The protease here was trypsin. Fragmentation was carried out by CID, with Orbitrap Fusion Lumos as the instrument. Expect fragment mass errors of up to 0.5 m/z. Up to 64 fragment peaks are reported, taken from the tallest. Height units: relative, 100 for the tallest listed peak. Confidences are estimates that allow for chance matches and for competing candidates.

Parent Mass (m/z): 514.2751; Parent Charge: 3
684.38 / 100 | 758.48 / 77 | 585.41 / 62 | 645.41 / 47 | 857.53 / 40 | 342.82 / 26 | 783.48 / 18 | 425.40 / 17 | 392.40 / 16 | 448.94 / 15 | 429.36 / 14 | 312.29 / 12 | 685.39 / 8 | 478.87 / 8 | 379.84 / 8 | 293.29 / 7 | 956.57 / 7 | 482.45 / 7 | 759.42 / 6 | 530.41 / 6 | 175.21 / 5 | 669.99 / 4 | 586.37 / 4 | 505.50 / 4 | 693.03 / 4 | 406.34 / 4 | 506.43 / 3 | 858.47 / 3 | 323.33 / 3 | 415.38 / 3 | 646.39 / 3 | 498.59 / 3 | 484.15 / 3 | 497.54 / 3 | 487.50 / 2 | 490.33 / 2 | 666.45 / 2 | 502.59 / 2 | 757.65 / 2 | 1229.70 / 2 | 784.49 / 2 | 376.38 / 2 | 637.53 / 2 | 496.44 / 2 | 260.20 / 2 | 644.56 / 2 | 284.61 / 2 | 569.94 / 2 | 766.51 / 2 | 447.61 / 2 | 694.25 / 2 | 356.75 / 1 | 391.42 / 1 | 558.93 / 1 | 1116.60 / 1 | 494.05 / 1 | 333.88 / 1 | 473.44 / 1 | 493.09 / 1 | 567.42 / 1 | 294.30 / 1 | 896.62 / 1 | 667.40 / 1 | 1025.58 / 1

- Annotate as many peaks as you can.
  y1+ (175.21), y2+ (312.29), y3+ (425.40), y4+ (585.41), y4++ (293.29), y5+ (684.38), y5++ (342.82), y6+ (783.48), y6++ (392.40), y7+ (896.62), y7++ (448.94), b2+ (415.38), b3+ (530.41), b4+ (645.41), b5+ (758.48), b5++ (379.84), b6+ (857.53), b6++ (429.36), b7+ (956.57), b7++ (478.87), b8+ (1116.60), b9+ (1229.70), y8-H2O++ (497.54), y4+ 13C (586.37), b4+ 13C (646.39), y5+ 13C (685.39), b5+ 13C (759.42), y6+ 13C (784.49), b6+ 13C (858.47)

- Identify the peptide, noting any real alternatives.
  {"[+229.1629]-GQDDLVVC[+57.0215]LHR": "99%"}